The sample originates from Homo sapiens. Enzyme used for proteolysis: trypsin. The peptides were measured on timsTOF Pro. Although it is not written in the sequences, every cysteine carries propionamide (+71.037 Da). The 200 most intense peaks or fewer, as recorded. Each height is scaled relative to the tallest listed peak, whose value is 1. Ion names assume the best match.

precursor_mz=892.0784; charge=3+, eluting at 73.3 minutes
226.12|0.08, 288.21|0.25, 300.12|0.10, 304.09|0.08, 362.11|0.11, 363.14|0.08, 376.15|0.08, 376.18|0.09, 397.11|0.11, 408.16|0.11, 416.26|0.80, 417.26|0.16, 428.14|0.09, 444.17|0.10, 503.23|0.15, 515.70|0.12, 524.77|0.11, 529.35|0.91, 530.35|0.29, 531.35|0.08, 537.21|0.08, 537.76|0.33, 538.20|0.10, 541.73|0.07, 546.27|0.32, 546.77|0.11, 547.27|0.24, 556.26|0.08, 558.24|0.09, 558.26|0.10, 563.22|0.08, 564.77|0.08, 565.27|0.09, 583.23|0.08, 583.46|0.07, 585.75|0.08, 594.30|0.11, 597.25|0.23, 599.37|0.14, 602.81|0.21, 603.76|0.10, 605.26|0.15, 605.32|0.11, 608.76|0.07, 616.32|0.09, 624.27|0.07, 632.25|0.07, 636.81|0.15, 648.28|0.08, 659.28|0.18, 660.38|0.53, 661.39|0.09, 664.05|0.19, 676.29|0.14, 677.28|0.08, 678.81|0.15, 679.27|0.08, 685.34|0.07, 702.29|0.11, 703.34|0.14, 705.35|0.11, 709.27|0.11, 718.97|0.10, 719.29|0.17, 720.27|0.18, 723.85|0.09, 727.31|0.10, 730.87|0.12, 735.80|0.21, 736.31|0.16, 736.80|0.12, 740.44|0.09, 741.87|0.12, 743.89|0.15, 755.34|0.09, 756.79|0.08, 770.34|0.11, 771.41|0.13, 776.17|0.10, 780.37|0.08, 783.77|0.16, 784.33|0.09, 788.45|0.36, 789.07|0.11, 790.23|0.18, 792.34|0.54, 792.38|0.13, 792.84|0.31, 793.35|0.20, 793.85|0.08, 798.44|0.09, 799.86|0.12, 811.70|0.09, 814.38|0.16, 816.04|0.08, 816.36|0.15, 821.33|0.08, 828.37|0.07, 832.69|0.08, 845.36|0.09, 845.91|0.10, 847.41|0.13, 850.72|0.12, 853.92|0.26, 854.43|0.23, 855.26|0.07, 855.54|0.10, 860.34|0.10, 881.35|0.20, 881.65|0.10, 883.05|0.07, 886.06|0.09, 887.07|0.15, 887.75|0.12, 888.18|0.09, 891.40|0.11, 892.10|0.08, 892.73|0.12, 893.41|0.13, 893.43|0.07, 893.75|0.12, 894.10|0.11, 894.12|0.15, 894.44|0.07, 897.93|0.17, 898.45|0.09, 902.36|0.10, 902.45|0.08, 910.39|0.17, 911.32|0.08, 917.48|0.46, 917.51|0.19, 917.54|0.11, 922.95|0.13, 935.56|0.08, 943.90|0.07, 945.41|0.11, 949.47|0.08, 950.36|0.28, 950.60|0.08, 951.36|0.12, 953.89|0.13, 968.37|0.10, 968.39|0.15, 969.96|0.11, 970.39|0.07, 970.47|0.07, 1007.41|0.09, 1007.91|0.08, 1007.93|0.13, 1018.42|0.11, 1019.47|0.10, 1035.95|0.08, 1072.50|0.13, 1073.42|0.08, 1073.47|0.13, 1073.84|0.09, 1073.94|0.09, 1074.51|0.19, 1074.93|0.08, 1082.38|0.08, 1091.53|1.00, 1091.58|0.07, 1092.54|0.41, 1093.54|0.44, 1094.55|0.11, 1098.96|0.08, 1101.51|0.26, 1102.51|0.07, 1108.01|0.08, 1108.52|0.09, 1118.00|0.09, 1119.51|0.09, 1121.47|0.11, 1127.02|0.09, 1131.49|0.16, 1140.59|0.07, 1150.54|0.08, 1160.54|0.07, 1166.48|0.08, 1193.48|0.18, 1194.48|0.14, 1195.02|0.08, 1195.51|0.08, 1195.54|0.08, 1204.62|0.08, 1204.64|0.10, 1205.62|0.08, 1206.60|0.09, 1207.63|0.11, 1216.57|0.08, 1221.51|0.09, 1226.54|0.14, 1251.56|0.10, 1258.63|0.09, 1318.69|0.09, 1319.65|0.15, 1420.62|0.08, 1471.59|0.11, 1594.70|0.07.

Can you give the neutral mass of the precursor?
A neutral mass of 2673.213 Da follows from (m/z − 1.00728) × 3.

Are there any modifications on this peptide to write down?
None.

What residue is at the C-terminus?
Arginine, symbol R.

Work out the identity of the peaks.
y2 +IR: 288.21
y3 +Q: 416.26
y4 +I: 529.35
y5 +M: 660.38
y6 +Q: 788.45
y7 +E: 917.48
y8 +C: 1091.53
y8²⁺: 546.27
y9 +I: 1204.64
y9²⁺: 602.81
y13²⁺: 853.92
b4: 563.22
b8: 881.35
b9 +S: 968.37
b11 +PQ: 1193.48
y6-NH3: 771.41
y8-NH3: 1074.51
y8-NH3²⁺: 537.76
y9-NH3²⁺: 594.30
b3-H2O: 444.17
b5-H2O: 632.25
b6-H2O: 719.29
b9-H2O: 950.36
parent-H2O³⁺: 886.06
int(PQYN): 503.23
y3 iso1: 417.26
y4 iso1: 530.35
y4 iso2: 531.35
y8²⁺ iso1: 546.77
y5 iso1: 661.39
y13²⁺ iso1: 854.43
b9-H2O iso1: 951.36
y8 iso1: 1092.54
y8 iso2: 1093.54
y8 iso3: 1094.55
b11 iso1: 1194.48

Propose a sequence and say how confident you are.
WTCTSSGSSPQYNICEQMIQIR 0.99

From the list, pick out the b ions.
b4, b8, b9 and b11.

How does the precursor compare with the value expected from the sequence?
The deviation from the calculated m/z of 892.0735 is +5.5 ppm.